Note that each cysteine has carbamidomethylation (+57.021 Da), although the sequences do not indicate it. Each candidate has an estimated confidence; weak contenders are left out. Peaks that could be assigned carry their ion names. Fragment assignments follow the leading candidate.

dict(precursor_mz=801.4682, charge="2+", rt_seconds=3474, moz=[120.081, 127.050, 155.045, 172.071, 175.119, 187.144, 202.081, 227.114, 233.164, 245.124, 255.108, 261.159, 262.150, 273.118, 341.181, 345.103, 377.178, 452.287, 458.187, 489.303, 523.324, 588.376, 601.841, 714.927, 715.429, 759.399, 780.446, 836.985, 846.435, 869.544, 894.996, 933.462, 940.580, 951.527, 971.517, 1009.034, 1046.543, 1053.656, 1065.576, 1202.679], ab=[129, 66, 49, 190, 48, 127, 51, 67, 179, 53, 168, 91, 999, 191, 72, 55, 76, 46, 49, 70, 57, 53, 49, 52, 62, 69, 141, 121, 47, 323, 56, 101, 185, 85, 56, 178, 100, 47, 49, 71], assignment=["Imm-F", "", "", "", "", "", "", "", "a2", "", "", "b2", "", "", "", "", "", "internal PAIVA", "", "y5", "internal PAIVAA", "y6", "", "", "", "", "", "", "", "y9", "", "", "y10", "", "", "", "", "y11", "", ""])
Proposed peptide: LFSNSLAPAIVAASIK
Est. probability: 0.90
Calculated monoisotopic mass: 1600.9188 Da; Precursor error: +1.9 ppm; Intensity explained: 25%; Bond coverage: 6 of 15; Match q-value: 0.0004; Observed mass: 1600.922 Da

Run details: Peptides were produced with trypsin as the protease. How were the spectra acquired? On Q Exactive, using HCD.